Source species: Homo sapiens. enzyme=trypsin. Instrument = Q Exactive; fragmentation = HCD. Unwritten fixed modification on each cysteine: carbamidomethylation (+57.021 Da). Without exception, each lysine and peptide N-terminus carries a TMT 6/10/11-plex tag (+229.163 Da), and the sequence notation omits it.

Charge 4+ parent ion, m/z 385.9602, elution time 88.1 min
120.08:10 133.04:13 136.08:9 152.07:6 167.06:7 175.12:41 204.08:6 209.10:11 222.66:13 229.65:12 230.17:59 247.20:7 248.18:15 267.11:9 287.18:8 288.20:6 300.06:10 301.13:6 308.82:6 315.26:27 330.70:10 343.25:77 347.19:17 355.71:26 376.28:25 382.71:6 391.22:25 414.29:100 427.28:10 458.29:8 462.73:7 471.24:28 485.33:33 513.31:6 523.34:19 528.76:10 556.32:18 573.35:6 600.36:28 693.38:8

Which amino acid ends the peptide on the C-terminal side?
Arginine, i.e. R.

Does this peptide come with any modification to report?
The answer is no.

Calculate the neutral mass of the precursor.
1539.812 Da, calculated as (m/z − 1.00728) × 4.

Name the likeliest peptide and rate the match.
LAADCAHELRR
Confidence: firm, 99%

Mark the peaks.
133.04 = C(cam) immonium, 175.12 = y1, 209.10 = internal AH, 222.66 = y3²⁺, 230.17 = tag ion, 267.11 = internal HE, 287.18 = y4²⁺, 315.26 = a1, 343.25 = b1, 347.19 = y5-NH3²⁺, 355.71 = y5²⁺, 382.71 = y6-NH3²⁺, 391.22 = y6²⁺, 414.29 = b2, 427.28 = y3-NH3, 462.73 = y7-NH3²⁺, 471.24 = y7²⁺, 485.33 = b3, 528.76 = y8²⁺, 556.32 = y4-NH3, 573.35 = y4, 600.36 = b4, 693.38 = y5-NH3